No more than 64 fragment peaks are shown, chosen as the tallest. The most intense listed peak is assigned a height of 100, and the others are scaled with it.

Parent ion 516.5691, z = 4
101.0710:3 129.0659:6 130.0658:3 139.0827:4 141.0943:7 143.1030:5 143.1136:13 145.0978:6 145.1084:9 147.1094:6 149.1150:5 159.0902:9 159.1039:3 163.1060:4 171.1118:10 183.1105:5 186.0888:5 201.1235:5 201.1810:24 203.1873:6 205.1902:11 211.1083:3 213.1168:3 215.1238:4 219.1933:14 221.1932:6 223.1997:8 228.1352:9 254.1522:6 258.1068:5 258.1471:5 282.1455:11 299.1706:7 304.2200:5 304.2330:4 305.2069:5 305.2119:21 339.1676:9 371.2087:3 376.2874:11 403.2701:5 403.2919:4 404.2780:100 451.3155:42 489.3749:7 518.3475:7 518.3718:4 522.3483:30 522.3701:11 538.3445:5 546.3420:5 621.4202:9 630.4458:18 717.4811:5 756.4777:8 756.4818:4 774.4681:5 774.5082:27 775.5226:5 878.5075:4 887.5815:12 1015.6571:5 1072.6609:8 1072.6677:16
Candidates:
1) (itraq8)-VLLSGLQGLGAEVAK(itraq8), probability 99%
Molecular formula: C79[13C]14H163N23[15N]2O26
Mass error: -6.7 ppm
Bonds covered: 11 of 14
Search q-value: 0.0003
Residues the ladder does not order: G10-E12
Assignments: b1 = 404.2780, y1 = 451.3155, y2 = 522.3483, b5 = 774.5082, cleaved tag = 305.2119, b3 = 630.4458, b8 = 1072.6677, b6 = 887.5815, a1 = 376.2874, internal-GL = 171.1118, internal-GLG = 228.1352, y3 = 621.4202, a2 = 489.3749, internal-GLQ = 299.1706, internal-GA = 129.0659, b4 = 717.4811, internal-GAE = 258.1068, internal-LS-H2O = 183.1105, internal-LS = 201.1235, b7 = 1015.6571, b5-H2O = 756.4818, y6 = 878.5075, immonium Q = 101.0710

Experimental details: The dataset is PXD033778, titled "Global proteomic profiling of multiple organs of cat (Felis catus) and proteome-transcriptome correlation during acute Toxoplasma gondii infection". The material is from Felis catus. Sample details: time: 7 days post-infection. Digestion: trypsin. Acquisition instrument: TripleTOF 5600.